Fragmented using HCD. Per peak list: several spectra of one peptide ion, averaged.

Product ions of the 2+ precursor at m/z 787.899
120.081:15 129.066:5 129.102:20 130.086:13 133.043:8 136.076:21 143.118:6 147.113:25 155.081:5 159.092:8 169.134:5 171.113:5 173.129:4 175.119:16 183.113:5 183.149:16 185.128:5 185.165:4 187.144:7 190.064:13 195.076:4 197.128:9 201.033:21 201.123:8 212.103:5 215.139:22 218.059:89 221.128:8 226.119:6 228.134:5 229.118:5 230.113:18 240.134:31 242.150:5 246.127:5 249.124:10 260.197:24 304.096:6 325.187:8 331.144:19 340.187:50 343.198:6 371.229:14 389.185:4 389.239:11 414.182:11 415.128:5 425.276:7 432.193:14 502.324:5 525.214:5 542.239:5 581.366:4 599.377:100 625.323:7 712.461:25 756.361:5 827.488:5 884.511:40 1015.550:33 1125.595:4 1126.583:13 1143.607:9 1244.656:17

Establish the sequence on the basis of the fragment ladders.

The precursor appears at m/z 787.899 with charge 2+; its neutral mass is 1573.783 Da.

In the y series, reading runs from the C-terminus and begins at water plus a proton (19.018):
y1 147.113: +128.095 = K
y2 260.197: +113.084 = L/I
y3 389.239: +129.042 = E
y4 502.324: +113.085 = L/I
y5 599.377: +97.053 = P
y6 712.461: +113.084 = L/I
y7 827.488: +115.027 = D
y8 884.511: +57.023 = G
y9 1015.550: +131.039 = M
y10 1143.607: +128.057 = Q
y11 1244.656: +101.049 = T
Intact peptide (MH+) less the final y ion: 330.13 = a stretch that the mass alone does not identify

Stepping through the b ions from the N-terminus, beginning from a proton (1.007):
b2 218.059: +217.052 = possibly C + N (order not shown)
b3 331.144: +113.085 = L/I
b4 432.193: +101.049 = T

Sequence with mass gaps: [217.052]LTQMGDLPLELK. L = Leu or Ile.

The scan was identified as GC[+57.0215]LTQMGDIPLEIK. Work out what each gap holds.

- GC[+57.0215]: calculated 217.052, observed 217.052
Calculated mass 1573.784 Da; observed 1573.783 Da.

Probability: 99%
Interpreted peaks:
m/z 147.11: y1
m/z 260.20: y2
m/z 389.24: y3
m/z 502.32: y4
m/z 599.38: y5
m/z 712.46: y6
m/z 827.49: y7
m/z 884.51: y8
m/z 1015.55: y9
m/z 1143.61: y10
m/z 1244.66: y11
m/z 218.06: b2
m/z 331.14: b3
m/z 432.19: b4
m/z 129.10: y1-H2O
m/z 130.09: y1-NH3
m/z 371.23: y3-H2O
m/z 581.37: y5-H2O
m/z 1125.60: y10-H2O
m/z 1126.58: y10-NH3
m/z 414.18: b4-H2O
m/z 542.24: b5-H2O
m/z 190.06: a2
m/z 187.14: int. LT-CO
m/z 197.13: int. LT-H2O
m/z 201.12: int. DI-CO
m/z 212.10: int. TQ-H2O
m/z 215.14: int. LT
m/z 229.12: int. DI
m/z 230.11: int. TQ
m/z 304.10: int. MGD
m/z 325.19: int. LTQ-H2O
m/z 340.19: int. PLE
m/z 343.20: int. LTQ
m/z 133.04: C(cam) immonium